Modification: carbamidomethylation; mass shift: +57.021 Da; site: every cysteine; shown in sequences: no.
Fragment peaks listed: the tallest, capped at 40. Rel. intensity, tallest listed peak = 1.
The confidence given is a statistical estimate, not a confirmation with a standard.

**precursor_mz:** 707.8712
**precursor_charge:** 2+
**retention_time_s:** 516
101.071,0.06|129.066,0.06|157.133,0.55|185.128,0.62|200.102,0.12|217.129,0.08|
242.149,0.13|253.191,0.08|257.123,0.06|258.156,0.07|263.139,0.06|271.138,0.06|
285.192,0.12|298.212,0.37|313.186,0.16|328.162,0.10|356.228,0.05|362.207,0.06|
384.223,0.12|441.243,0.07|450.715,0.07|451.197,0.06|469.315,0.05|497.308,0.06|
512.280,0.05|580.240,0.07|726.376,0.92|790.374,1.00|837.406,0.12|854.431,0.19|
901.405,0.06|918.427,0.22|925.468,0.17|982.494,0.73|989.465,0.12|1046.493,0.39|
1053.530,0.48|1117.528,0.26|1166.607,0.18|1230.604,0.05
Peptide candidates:
* AILAGAQPIEEM[+15.9949]R (prob. 99%)
PTMs: oxidation on M12; Elemental formula: C60H103N17O20S; Mass error: -0.5 ppm; Share of listed intensity explained: 90%; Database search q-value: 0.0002
Assignments:
immonium Q	101.071
AG internal	129.066
a2	157.133
b2	185.128
AQ internal	200.102
LAG internal	242.149
GAQ internal	257.123
y2-CH4SO	258.156
b3	298.212
LAGA internal	313.186
AGAQ internal	328.162
y7-H2O++	450.715
y3	451.197
a6	469.315
b6	497.308
y4	580.240
y6-CH4SO	726.376
y6	790.374
y7-CH4SO	854.431
y7-NH3	901.405
y7	918.427
y8-CH4SO	925.468
y9-CH4SO	982.494
y8	989.465
y9	1046.493
y10-CH4SO	1053.530
y10	1117.528
y11-CH4SO	1166.607
y11	1230.604

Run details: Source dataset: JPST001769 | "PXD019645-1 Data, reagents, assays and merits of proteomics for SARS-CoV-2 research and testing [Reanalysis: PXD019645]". Digestion protease: trypsin. Analysis was carried out on Orbitrap Fusion Lumos.